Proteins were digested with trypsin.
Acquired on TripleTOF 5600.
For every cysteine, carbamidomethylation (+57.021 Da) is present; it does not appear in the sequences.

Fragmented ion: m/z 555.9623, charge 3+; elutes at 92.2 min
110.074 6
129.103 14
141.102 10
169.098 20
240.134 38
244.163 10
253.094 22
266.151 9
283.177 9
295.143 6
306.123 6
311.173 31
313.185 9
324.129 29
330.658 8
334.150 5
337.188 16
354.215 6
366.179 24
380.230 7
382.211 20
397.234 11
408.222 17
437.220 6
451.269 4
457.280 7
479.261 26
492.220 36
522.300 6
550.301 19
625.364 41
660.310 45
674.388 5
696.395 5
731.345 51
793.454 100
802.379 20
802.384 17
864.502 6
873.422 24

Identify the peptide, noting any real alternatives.
  DHAPAPAAAAPAPAAAAPK: 99%

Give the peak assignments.
imm(H) at 110.07 | y1-H2O at 129.10 | int AP-CO at 141.10 | int AP at 169.10 | int APA at 240.13 | y2 at 244.16 | b2 at 253.09 | int PAP at 266.15 | b6^2 at 295.14 | b3-H2O at 306.12 | int APAA at 311.17 | y7^2 at 313.19 | b3 at 324.13 | b7^2 at 330.66 | int APAP at 337.19 | b8^2 at 366.18 | int PAAAA at 382.21 | y9^2 at 397.23 | int PAPAA at 408.22 | b10^2 at 437.22 | y5 at 457.28 | int PAPAAA at 479.26 | b5 at 492.22 | y7 at 625.36 | b7 at 660.31 | y8 at 696.40 | b8 at 731.35 | y9 at 793.45 | b9 at 802.38 | y10 at 864.50 | b10 at 873.42